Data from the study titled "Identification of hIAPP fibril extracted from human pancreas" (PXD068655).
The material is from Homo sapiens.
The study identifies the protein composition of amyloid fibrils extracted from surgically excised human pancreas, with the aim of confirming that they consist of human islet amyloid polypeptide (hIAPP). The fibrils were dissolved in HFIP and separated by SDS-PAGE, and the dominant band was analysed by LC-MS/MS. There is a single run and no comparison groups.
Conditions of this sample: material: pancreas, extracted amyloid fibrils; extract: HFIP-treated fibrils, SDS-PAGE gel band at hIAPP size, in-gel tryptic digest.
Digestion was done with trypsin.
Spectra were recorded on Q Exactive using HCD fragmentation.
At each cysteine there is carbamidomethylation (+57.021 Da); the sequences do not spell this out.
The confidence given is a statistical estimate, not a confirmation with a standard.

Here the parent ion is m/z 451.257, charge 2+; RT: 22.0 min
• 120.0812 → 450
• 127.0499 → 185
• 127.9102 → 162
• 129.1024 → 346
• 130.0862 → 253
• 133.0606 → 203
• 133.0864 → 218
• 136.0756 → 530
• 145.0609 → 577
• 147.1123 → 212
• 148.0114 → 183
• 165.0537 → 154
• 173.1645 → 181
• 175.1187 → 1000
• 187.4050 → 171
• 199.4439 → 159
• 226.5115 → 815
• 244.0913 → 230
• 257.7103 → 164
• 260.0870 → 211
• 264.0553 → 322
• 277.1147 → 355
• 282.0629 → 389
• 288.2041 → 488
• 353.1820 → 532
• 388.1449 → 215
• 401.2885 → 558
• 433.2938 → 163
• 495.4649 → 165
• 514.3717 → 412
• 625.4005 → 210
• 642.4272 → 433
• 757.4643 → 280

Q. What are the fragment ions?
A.
y1	175.1187
b2	145.0609
y3	401.2885
y2	288.2041
y5	642.4272
y4	514.3717
y6	757.4643
internal DQ	244.0913
b4	388.1449
b3	260.0870
y5-NH3	625.4005
b2-H2O	127.0499

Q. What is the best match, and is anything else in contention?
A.
1. SGDQILIR | 99%

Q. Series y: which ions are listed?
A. y1, y2, y3, y4, y5 and y6.